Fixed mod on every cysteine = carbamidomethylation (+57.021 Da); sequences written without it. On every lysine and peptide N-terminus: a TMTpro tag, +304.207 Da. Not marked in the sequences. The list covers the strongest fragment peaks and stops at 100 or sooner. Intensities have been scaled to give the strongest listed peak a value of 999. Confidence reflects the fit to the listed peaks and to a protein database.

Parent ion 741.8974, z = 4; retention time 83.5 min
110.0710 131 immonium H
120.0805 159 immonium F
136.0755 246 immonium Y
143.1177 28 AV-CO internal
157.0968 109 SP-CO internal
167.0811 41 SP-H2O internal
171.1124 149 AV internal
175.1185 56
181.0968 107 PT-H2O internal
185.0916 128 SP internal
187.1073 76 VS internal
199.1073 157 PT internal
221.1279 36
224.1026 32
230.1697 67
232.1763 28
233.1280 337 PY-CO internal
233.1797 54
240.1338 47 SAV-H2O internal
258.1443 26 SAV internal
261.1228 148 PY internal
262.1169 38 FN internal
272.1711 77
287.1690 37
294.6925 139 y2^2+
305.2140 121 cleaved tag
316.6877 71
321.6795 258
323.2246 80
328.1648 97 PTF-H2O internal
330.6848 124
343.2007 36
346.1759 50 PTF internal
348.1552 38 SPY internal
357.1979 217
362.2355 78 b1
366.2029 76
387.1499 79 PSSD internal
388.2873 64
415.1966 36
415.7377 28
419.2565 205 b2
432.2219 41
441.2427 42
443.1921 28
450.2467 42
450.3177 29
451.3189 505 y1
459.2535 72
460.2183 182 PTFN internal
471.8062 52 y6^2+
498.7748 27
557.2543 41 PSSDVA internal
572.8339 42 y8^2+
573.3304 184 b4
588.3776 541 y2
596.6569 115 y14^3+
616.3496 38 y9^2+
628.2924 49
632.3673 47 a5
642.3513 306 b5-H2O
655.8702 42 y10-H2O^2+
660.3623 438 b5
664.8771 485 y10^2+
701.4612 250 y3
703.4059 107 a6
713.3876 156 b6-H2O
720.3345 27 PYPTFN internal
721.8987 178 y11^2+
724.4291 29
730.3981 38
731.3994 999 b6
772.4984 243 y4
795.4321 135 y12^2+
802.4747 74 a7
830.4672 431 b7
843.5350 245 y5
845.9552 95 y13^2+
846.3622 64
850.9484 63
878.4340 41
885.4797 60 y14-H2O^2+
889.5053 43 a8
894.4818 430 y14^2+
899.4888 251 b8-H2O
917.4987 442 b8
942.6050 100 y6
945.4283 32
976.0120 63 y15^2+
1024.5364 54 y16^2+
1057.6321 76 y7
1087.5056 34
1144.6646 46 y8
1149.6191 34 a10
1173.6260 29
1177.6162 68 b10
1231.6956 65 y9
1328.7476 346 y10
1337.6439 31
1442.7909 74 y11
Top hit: GGPGSAVSPYPTFNPSSDVAALHK
Estimated probability: 0.99
Formula: C121[13C]14H208N30[15N]4O40 | Calculated mass: 2963.5638 Da | Organism: Homo sapiens | Precursor neutral mass: 2963.560 Da

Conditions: Sample from Homo sapiens. The proteins underwent trypsin digestion. The instrument was Orbitrap Exploris 480, and the fragmentation method was HCD.